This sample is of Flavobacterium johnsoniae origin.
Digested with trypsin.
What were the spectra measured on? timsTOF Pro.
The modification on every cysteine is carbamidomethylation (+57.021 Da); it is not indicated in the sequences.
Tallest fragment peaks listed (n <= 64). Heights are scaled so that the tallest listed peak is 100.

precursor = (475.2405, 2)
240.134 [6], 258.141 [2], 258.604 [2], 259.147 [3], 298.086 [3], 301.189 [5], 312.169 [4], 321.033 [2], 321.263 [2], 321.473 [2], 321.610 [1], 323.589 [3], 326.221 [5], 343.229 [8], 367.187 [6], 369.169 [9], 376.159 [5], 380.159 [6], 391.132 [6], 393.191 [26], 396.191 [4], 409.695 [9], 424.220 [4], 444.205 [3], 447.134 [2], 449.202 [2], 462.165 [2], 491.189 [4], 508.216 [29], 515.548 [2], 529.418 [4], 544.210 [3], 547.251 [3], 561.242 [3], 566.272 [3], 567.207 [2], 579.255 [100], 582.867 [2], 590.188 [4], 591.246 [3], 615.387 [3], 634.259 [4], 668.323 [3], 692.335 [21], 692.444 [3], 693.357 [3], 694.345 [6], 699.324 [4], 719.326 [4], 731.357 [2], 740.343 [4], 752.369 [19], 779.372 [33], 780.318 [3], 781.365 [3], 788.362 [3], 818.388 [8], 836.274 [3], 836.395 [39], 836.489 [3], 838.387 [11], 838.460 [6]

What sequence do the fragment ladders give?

The neutral mass is 948.466 Da for the 2+ precursor at m/z 475.2405.

y-ion series, C-terminus onward, starting at 19.018 (water plus a proton):
y 393.191: +374.173 = residues not identified by this step
y 508.216: +115.025 = D
y 579.255: +71.039 = A
y 692.335: +113.080 = L/I
y 779.372: +87.037 = S
y 836.395: +57.023 = G
Gap between the last y ion and the whole peptide (MH+): 113.08 = L/I

These steps get as far as LGSLAD[gap 374.173], leaving the gaps open. Read L as L or I.

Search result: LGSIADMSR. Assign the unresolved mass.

MSR weighs 374.174, for the gap of 374.173.
The whole peptide comes to 948.470 Da, against 948.466 measured.

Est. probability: 0.99
Fragment ions:
y3 393.191
y4 508.216
y5 579.255
y6 692.335
y7 779.372
y8 836.395
b3 258.141
y3-NH3 376.159
y4-NH3 491.189
y5-H2O 561.242
y8-H2O 818.388
y8-H2O^2+ 409.695
b3-H2O 240.134